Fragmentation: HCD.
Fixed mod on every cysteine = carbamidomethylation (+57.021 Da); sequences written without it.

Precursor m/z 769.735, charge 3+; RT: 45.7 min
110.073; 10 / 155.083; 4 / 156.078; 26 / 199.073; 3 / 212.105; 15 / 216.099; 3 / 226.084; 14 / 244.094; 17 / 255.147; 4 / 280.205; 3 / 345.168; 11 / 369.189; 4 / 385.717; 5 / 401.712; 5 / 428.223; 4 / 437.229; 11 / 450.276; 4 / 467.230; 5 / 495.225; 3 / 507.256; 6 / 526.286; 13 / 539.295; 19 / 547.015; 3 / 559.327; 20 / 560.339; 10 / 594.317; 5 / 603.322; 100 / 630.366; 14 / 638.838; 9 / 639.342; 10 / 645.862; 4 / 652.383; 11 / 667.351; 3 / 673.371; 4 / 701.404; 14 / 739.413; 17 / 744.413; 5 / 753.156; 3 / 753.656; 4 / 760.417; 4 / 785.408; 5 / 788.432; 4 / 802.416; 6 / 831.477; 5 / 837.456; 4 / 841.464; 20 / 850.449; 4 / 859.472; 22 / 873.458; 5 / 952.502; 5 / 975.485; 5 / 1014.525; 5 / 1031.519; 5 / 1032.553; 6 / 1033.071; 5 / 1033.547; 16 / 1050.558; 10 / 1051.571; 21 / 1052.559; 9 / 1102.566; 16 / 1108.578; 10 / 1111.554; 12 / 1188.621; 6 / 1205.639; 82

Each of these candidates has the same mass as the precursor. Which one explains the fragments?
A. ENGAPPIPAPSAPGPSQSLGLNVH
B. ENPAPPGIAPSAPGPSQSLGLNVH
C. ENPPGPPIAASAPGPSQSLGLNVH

C

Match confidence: 99%
Interpreted peaks: y12++ 603.322 | y12 1205.639 | y1 156.078 | y10 1051.571 | internal PPGPPI 559.327 | y5 539.295 | b2 244.094 | y7 739.413 | b12 1102.566 | y10-H2O 1033.547 | internal NP 212.105 | b2-H2O 226.084 | y10++ 526.286 | y6 652.383 | y11 1108.578 | y13++ isotope 639.342 | imm. H 110.073 | y13++ 638.838 | y12-NH3 1188.621 | y22++ 1032.553 | b8 802.416 | a5 467.230 | y12-H2O++ 594.317 | b9 873.458 | b11 1031.519 | y3 369.189 | y2 255.147 | internal PG 155.083 | internal PPIAA 450.276 | y8-NH3 850.449 | b5 495.225 | a2 216.099